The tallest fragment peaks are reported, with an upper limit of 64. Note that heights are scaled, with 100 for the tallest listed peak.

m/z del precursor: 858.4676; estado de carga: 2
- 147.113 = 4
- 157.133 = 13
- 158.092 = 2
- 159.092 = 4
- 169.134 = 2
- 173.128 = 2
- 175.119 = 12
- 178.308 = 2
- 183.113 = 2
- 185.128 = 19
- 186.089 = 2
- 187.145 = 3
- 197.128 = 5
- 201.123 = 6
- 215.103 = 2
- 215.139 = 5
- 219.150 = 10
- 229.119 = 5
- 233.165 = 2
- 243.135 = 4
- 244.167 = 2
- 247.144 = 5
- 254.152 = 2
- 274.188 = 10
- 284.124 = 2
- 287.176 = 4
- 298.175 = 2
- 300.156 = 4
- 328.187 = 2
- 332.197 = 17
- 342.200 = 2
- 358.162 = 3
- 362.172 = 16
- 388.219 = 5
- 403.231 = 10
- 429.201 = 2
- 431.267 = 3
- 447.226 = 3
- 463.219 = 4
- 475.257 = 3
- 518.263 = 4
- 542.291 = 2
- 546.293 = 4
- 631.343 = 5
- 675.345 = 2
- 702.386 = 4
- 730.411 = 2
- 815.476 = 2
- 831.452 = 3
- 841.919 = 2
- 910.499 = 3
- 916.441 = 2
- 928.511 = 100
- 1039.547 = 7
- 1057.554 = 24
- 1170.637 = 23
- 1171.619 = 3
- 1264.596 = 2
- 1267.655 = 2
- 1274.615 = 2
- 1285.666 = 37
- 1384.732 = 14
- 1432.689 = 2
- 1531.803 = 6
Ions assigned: 175.119: y1; 631.343: y5; 730.411: y6; 831.452: y7; 928.511: y8; 1057.554: y9; 1170.637: y10; 1285.666: y11; 431.267: b4; 546.293: b5; 158.092: y1-NH3; 910.499: y8-H2O; 1039.547: y9-H2O; 1267.655: y11-H2O; 173.128: int TV-CO; 183.113: int TV-H2O; 201.123: int TV; 215.103: int VD; 215.139: int LE-CO; 219.150: int VF-CO; 229.119: int ID; 243.135: int LE; 247.144: int VF; 298.175: int PTV; 342.200: int IDL; 358.162: int DLE; 475.257: int VFID
Best candidate: AVFIDLEPTVVDEIR
Est. probability: 0.99
Modified residues: none | Calculated mass: 1714.9142 Da | Share of listed intensity explained: 60% | Bonds covered: 8 of 14 | Measured neutral mass: 1714.921 Da

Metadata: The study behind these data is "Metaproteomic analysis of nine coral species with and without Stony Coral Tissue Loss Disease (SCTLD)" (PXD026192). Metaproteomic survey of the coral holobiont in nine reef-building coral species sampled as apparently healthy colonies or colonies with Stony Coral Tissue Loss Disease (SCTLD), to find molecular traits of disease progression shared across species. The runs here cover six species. Sample conditions: organism: Pseudodiploria strigosa; material: coral nubbin (tissue with skeleton). Proteolysis: trypsin. The measurements were made on Orbitrap Fusion Lumos.